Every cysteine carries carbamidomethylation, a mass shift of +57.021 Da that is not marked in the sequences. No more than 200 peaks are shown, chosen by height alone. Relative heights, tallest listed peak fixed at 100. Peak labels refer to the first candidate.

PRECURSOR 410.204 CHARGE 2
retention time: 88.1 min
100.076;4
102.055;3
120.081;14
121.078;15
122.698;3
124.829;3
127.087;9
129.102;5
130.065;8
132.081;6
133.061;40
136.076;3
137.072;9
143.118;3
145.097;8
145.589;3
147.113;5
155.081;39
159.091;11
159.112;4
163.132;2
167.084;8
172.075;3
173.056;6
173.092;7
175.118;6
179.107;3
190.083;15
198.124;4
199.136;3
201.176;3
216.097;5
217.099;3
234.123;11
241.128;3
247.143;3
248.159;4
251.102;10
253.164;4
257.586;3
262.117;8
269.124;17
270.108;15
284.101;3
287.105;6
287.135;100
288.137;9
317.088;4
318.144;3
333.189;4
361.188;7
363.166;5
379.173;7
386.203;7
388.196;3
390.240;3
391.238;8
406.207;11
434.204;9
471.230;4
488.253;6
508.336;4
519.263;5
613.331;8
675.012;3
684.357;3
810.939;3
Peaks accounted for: 133.06: y1 +N | 190.08: y2 +G | 386.20: y4 +VP | 173.09: b2 +AT | 287.14: b3 +N | 434.20: b4 +F | 173.06: y2-NH3 | 155.08: b2-H2O | 269.12: b3-H2O | 270.11: b3-NH3 | 145.10: a2 | 406.21: a4 | 216.10: int TN | 234.12: int NF-CO | 247.14: int FV | 262.12: int NF | 361.19: int NFV | 363.17: int TNF | 120.08: immonium F | 288.14: b3 13C
Possible sequences: {"ATNFVPGN": "95%"}
Mods: none; Calculated monoisotopic mass: 818.3923 Da; Share of listed intensity explained: 59%; Bond coverage: 5 of 7; Specificity: one end was not made by the enzyme; Order not fixed by the main ion series: A1-T2, V5-P6

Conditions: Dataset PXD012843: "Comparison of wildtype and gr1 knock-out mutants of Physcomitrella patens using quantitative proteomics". The origin of the sample is Physcomitrium patens. Recorded for this sample: material: protonema; treatment: low light; mixed genotypes: wild type background (plastid roGFP2 sensor line) and gr1 knockout. Digestion was done with trypsin. Fragment spectra were generated by HCD and measured on Q Exactive.